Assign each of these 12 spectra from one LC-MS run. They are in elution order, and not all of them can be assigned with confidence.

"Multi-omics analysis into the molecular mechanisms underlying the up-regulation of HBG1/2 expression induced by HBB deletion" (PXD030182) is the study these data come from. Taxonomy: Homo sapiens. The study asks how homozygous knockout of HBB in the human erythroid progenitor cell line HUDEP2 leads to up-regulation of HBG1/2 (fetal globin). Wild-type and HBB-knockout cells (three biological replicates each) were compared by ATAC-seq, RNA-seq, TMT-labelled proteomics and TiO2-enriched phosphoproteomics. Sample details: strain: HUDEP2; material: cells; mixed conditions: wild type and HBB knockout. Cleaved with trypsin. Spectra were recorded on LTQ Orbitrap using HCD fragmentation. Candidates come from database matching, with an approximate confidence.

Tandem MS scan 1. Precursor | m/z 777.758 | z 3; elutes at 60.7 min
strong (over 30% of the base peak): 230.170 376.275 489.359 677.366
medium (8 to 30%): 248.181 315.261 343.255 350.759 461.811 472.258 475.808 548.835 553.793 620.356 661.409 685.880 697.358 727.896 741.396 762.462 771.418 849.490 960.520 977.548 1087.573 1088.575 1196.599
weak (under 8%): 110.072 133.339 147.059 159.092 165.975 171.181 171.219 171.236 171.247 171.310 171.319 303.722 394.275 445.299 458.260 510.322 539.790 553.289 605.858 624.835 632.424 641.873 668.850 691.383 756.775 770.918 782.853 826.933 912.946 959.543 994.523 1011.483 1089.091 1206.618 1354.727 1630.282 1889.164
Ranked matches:
- [+229.1629]-LK[+229.1629]SYC[+71.0371]NDQSTGDIK[+229.1629] selected as M+1 | 90%
Fragment annotation:
376.28: y1 +K[+229.1629]
489.36: y2 +I
661.41: y4 +GD
762.46: y5 +T
849.49: y6 +S
977.55: y7 +Q
1206.62: y9 +ND
343.26: b1 +[+229.1629]-L
350.76: b2++ +K[+229.1629]
394.28: b3++ +S
475.81: b4++ +Y
677.37: b7++ +C[+71.0371]ND
741.40: b8++ +Q
959.54: y7-H2O
960.52: y7-NH3
668.85: b7-NH3++
912.95: b12-NH3++
315.26: a1
771.42: precursor-H2O+++
445.30: int(K[+229.1629]S)
230.17: tag ion

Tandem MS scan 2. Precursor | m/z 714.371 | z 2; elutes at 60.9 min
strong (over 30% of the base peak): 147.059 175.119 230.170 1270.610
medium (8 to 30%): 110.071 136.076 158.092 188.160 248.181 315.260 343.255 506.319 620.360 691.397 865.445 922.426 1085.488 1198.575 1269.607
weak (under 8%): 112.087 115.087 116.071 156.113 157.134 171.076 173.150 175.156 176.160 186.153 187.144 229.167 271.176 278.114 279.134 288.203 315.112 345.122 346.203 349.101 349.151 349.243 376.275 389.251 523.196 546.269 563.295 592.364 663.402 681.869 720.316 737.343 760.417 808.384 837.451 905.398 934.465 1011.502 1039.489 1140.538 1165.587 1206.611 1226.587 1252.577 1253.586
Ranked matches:
- [+229.1629]-IYNAC[+71.0371]C[+71.0371]TLR | 90%
Fragment annotation:
175.12: y1 +R
288.20: y2 +L
389.25: y3 +T
563.30: y4 +C[+71.0371]
737.34: y5 +C[+71.0371]
808.38: y6 +A
922.43: y7 +N
1085.49: y8 +Y
343.26: b1 +[+229.1629]-I
506.32: b2 +Y
620.36: b3 +N
691.40: b4 +A
865.45: b5 +C[+71.0371]
1039.49: b6 +C[+71.0371]
1140.54: b7 +T
158.09: y1-NH3
271.18: y2-NH3
546.27: y4-NH3
720.32: y5-NH3
905.40: y7-NH3
315.26: a1
592.36: a3
663.40: a4
837.45: a5
1011.50: a6
278.11: int(YN)
349.10: int(C[+71.0371]C[+71.0371])
349.15: int(YNA)
523.20: int(YNAC[+71.0371])
112.09: imm. R-NH3
136.08: imm. Y
230.17: tag ion

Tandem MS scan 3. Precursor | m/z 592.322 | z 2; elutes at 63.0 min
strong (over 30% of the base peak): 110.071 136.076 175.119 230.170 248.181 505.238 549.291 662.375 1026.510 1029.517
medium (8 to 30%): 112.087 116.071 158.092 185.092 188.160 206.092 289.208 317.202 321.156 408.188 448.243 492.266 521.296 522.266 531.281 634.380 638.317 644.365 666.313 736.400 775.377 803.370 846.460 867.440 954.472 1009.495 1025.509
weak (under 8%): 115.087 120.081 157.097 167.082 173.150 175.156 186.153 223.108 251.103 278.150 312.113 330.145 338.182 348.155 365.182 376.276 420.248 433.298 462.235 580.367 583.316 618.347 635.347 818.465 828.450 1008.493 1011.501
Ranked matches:
- (tmt)-SMTLPSYR | 99%
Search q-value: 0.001
Order not shown by the fragments: P5-S6
Fragment annotation:
175.12: y1 +R
338.18: y2 +Y
522.27: y4 +PS
635.35: y5 +L
736.40: y6 +T
867.44: y7 +M
317.20: b1 +(tmt)-S
448.24: b2 +M
549.29: b3 +T
662.38: b4 +L
846.46: b6 +PS
158.09: y1-NH3
321.16: y2-NH3
408.19: y3-NH3
505.24: y4-NH3
531.28: b3-H2O
644.37: b4-H2O
828.45: b6-H2O
289.21: a1
420.25: a2
521.30: a3
634.38: a4
818.47: a6
583.32: precursor-H2O++
157.10: int(PS-CO)
167.08: int(PS-H2O)
185.09: int(PS)
223.11: int(SY-CO)
251.10: int(SY)
330.15: int(PSY-H2O)
348.16: int(PSY)
112.09: imm. R-NH3
136.08: imm. Y
230.17: tag ion

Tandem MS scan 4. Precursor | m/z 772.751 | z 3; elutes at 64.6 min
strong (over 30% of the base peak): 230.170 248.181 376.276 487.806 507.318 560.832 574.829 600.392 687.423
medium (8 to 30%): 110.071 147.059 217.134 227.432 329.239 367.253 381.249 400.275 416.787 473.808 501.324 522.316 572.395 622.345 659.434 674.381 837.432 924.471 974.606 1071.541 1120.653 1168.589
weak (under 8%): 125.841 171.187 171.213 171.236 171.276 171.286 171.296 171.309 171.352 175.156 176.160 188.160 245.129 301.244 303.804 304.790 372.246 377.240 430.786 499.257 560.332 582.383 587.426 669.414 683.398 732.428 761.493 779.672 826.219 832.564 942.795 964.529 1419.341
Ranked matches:
- [+229.1629]-K[+229.1629]SSVNC[+71.0371]PFSSQDMK[+229.1629] | 90%
Fragment annotation:
376.28: y1 +K[+229.1629]
507.32: y2 +M
622.35: y3 +D
837.43: y5 +SQ
924.47: y6 +S
1071.54: y7 +F
1168.59: y8 +P
587.43: b1 +[+229.1629]-K[+229.1629]
761.49: b3 +SS
381.25: b3++
430.79: b4++ +V
974.61: b5 +N
487.81: b5++
574.83: b6++ +C[+71.0371]
372.25: b3-H2O++
230.17: tag ion

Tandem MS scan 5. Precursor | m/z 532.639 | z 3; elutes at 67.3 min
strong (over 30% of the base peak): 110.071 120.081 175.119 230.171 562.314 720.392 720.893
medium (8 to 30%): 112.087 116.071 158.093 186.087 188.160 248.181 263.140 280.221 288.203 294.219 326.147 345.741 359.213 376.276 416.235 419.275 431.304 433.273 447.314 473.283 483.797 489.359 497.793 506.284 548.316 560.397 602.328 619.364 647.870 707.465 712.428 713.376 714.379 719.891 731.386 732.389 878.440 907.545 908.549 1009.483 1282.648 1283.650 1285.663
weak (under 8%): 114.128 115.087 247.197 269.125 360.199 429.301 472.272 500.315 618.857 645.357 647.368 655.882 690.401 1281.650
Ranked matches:
- (tmt)-K(tmt)MFEELGQR | 99%
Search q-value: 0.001
Order not shown by the fragments: none
Fragment annotation:
175.12: y1 +R
360.20: y3 +GQ
473.28: y4 +L
602.33: y5 +E
878.44: y7 +FE
1009.48: y8 +M
294.22: b1++ +(tmt)-K(tmt)
433.27: b3++ +MF
497.79: b4++ +E
562.31: b5++ +E
618.86: b6++ +L
647.37: b7++ +G
158.09: y1-NH3
112.09: imm. R-NH3
120.08: imm. F
230.17: tag ion
647.87: b7++ 13C

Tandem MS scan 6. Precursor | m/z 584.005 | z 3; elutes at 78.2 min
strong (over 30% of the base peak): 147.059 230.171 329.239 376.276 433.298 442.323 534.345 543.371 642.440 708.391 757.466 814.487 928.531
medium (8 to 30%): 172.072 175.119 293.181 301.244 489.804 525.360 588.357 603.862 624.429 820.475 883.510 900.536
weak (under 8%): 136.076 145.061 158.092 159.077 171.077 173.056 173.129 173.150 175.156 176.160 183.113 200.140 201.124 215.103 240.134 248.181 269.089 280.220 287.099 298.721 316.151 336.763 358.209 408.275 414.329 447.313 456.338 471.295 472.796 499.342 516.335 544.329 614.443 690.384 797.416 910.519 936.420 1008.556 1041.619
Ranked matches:
- [+229.1629]-VITVDGNIC[+71.0371]TGK[+229.1629] selected as M+1 | 90%
Fragment annotation:
376.28: y1 +K[+229.1629]
433.30: y2 +G
534.35: y3 +T
708.39: y4 +C[+71.0371]
329.24: b1 +[+229.1629]-V
442.32: b2 +I
543.37: b3 +T
642.44: b4 +V
757.47: b5 +D
814.49: b6 +G
928.53: b7 +N
1041.62: b8 +I
516.34: y3-H2O
690.38: y4-H2O
525.36: b3-H2O
624.43: b4-H2O
910.52: b7-H2O
301.24: a1
414.33: a2
614.44: a4
900.54: a7
145.06: int(DG-CO)
159.08: int(TG)
172.07: int(GN)
173.06: int(DG)
173.13: int(TV-CO)
183.11: int(TV-H2O)
201.12: int(TV)
215.10: int(VD)
287.10: int(DGN)
316.15: int(TVD)
230.17: tag ion

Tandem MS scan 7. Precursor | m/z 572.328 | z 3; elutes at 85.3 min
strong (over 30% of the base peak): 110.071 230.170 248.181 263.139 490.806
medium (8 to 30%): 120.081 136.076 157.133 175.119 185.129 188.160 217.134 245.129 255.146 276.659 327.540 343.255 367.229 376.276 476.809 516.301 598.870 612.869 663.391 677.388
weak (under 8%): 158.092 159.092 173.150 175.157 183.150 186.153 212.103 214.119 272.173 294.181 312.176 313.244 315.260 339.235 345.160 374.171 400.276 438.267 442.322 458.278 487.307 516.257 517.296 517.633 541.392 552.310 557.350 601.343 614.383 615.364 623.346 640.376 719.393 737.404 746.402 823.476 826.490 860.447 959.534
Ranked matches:
- (tmt)-HANAK(tmt)PFEVPF | 99%
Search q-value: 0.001
Order not shown by the fragments: P6-F7, P10-F11
Fragment annotation:
263.14: y2 +PF
367.23: b1 +(tmt)-H
438.27: b2 +A
552.31: b3 +N
276.66: b3++
623.35: b4 +A
312.18: b4++
490.81: b5++ +K(tmt)
612.87: b7++ +PF
677.39: b8++ +E
245.13: y2-H2O
339.24: a1
374.17: int(PFE)
614.38: int(ANAK(tmt))
110.07: imm. H
120.08: imm. F
230.17: tag ion

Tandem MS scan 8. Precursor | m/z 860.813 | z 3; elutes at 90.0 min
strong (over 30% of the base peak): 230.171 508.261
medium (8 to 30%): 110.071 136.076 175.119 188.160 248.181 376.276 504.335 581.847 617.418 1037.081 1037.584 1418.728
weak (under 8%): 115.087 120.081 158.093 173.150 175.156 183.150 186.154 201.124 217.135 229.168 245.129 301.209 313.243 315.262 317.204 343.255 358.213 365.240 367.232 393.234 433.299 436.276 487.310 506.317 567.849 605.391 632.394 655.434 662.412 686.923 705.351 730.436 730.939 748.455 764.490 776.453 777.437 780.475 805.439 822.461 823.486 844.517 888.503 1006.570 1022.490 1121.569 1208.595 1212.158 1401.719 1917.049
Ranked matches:
- (tmt)-YDPSLK(tmt)PLSVSYDQAT(-h2o)SLR | 45%
- (tmt)-YDPSLK(tmt)PLSVSYD(-h2o)QATSLR | 25%
- (tmt)-YDPSLK(tmt)PLSVSYDQATS(-h2o)LR | 10%
- something unlisted | 20%
Positional isomers that this scan does not fully resolve.
Fragment annotation (best match):
175.12: y1 +R
1022.49: y9
1121.57: y10 +V
1208.60: y11 +S
1418.73: y13 +PL
888.50: y14++ +K(tmt)
1037.08: y17++ +PSL
393.23: b1 +(tmt)-Y
508.26: b2 +D
805.44: b5 +PSL
581.85: b6++ +K(tmt)
686.92: b8++ +PL
730.44: b9++ +S
823.49: b11++ +VS
158.09: y1-NH3
358.21: y3-NH3
1401.72: y13-NH3
365.24: a1
777.44: a5
655.43: int(PSLK(tmt))
136.08: imm. Y
230.17: tag ion
730.94: b9++ 13C
1037.58: y17++ 13C

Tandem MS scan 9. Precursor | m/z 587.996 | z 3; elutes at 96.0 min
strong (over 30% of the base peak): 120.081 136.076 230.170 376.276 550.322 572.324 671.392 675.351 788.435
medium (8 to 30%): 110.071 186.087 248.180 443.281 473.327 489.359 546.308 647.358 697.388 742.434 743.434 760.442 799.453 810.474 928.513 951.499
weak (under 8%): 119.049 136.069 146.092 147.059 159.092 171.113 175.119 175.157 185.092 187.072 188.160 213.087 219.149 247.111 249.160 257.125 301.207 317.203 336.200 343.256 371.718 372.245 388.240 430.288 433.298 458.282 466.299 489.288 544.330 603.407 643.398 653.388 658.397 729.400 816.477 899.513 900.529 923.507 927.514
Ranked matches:
- [+229.1629]-SATGEIYLFC[+71.0371]K[+229.1629] selected as M+1 | 90%
Fragment annotation:
376.28: y1 +K[+229.1629]
550.32: y2 +C[+71.0371]
697.39: y3 +F
810.47: y4 +L
317.20: b1 +[+229.1629]-S
388.24: b2 +A
489.29: b3 +T
546.31: b4 +G
675.35: b5 +E
788.44: b6 +I
951.50: b7 +Y
647.36: a5
760.44: a6
923.51: a7
187.07: int(GE)
120.08: imm. F
136.08: imm. Y
230.17: tag ion

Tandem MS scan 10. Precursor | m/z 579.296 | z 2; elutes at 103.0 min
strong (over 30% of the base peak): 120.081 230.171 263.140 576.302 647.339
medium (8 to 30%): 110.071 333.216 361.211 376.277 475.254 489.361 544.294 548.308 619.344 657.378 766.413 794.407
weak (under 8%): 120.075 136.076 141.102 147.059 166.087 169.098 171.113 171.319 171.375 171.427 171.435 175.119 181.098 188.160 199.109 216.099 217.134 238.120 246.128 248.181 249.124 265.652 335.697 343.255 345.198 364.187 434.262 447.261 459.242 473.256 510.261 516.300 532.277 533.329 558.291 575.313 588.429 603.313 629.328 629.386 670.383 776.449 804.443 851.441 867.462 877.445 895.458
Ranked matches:
- (tmt)-MNTAFTPF | 99%
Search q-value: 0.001
Order not shown by the fragments: none
Fragment annotation:
166.09: y1 +F
263.14: y2 +P
364.19: y3 +T
361.21: b1 +(tmt)-M
475.25: b2 +N
576.30: b3 +T
647.34: b4 +A
794.41: b5 +F
895.46: b6 +T
558.29: b3-H2O
629.33: b4-H2O
877.45: b6-H2O
333.22: a1
447.26: a2
548.31: a3
619.34: a4
766.41: a5
867.46: a6
171.11: int(TP-CO)
181.10: int(TP-H2O)
199.11: int(TP)
216.10: int(NT)
249.12: int(FT)
120.08: imm. F
230.17: tag ion

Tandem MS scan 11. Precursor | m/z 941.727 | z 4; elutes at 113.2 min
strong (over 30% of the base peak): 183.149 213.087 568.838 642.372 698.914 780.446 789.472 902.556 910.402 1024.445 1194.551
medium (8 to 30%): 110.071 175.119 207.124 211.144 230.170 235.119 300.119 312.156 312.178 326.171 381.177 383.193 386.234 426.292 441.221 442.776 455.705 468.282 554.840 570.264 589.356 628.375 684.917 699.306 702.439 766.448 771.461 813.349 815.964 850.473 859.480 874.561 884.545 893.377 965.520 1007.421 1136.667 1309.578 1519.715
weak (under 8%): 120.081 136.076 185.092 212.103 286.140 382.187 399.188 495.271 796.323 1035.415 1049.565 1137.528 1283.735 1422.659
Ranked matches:
- (tmt)-PVYISLPHFLYASPDVSEPIDGLNPNEEEHR | 99%
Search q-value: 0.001
Order not shown by the fragments: P1-V2, P7-H8, P14-D15, V16-E18
Fragment annotation:
175.12: y1 +R
312.18: y2 +H
441.22: y3 +E
570.26: y4 +E
699.31: y5 +E
813.35: y6 +N
910.40: y7 +P
455.71: y7++
1024.45: y8 +N
1137.53: y9 +L
1194.55: y10 +G
1309.58: y11 +D
1422.66: y12 +I
1519.72: y13 +P
426.29: b2 +(tmt)-PV
589.36: b3 +Y
702.44: b4 +I
789.47: b5 +S
902.56: b6 +L
1136.67: b8 +PH
568.84: b8++
1283.74: b9 +F
642.37: b9++
698.91: b10++ +L
780.45: b11++ +Y
815.96: b12++ +A
859.48: b13++ +S
965.52: b15++ +PD
796.32: y6-NH3
893.38: y7-NH3
1007.42: y8-NH3
771.46: b5-H2O
884.55: b6-H2O
850.47: b13-H2O++
1049.57: b17-H2O++
874.56: a6
183.15: int(LP-CO)
185.09: int(SP)
207.12: int(PH-CO)
211.14: int(LP)
212.10: int(NP)
213.09: int(PD)
235.12: int(PH)
286.14: int(IDG)
300.12: int(SPD)
312.16: int(PDV)
326.17: int(PID)
382.19: int(PHF)
383.19: int(PIDG)
399.19: int(SPDV)
495.27: int(LPHF)
110.07: imm. H
120.08: imm. F
136.08: imm. Y
230.17: tag ion

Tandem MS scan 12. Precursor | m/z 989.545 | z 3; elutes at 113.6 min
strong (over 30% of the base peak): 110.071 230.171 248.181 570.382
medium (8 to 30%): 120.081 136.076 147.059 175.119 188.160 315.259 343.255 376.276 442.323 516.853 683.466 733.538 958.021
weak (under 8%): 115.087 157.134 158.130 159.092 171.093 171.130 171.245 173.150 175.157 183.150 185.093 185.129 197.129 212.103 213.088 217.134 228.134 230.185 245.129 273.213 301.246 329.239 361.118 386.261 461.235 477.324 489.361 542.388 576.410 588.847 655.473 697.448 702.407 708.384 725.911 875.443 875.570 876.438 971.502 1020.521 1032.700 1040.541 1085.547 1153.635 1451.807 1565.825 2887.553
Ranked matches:
- [+229.1629]-IVQIPFC[+71.0371]GEIDC[+71.0371]EDWIK[+229.1629]K[+229.1629] selected as M+1 | 90%
Fragment annotation:
376.28: y1 +K[+229.1629]
733.54: y2 +K[+229.1629]
1032.70: y4 +WI
516.85: y4++
725.91: y7++ +C[+71.0371]ED
343.26: b1 +[+229.1629]-I
442.32: b2 +V
570.38: b3 +Q
683.47: b4 +I
315.26: a1
542.39: a3
655.47: a4
361.12: int(C[+71.0371]GE)
120.08: imm. F
159.09: imm. W
230.17: tag ion